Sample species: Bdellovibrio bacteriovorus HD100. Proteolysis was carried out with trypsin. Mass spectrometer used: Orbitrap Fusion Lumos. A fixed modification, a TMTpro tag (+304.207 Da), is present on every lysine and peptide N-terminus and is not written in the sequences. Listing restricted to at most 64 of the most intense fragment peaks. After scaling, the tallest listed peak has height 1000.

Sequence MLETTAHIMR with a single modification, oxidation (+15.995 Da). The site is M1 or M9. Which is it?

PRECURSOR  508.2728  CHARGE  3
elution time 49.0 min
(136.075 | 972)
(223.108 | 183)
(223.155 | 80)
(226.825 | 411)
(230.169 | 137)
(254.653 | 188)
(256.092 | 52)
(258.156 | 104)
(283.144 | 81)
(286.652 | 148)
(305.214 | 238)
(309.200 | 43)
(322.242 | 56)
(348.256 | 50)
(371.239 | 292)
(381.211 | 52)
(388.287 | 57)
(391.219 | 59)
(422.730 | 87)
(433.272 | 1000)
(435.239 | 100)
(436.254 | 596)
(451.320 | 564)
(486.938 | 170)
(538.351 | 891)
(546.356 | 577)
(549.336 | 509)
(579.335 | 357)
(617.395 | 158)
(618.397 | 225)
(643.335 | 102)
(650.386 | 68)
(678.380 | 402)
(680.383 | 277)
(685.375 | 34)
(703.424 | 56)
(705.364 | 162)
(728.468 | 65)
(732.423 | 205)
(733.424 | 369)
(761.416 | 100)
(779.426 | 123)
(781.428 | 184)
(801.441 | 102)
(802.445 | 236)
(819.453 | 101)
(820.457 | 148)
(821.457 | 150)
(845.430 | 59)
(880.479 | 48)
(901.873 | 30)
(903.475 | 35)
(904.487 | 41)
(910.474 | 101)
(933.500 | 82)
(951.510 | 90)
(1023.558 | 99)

Localization to M9 is in line with b1 at 436.254, b2 at 549.336 and b3 at 678.380; localization to M1 is not. The modification is placed on M9, which gives MLETTAHIM[+15.9949]R.

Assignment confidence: 99%
Matched peaks: {"y4-64^2+": 254.65, "y2-64": 258.16, "y4^2+": 286.65, "tag ion": 305.21, "y3-64": 371.24, "y3": 435.24, "b1": 436.25, "prec-64^3+": 486.94, "b2": 549.34, "y5-64": 579.34, "y5": 643.34, "a3": 650.39, "b3": 678.38, "y6-64": 680.38, "b4-18": 761.42, "b4": 779.43, "y7-64": 781.43, "y7": 845.43, "b5": 880.48, "y8-64": 910.47, "b6-18": 933.50, "b6": 951.51, "y9-64": 1023.56}
Likely co-fragmented peptide: QLADSYSK/3 at m/z 507.29, with y1 451.32, y2 538.35, b2 546.36, b3 617.40, b4 732.42, b5 819.45, y5 903.48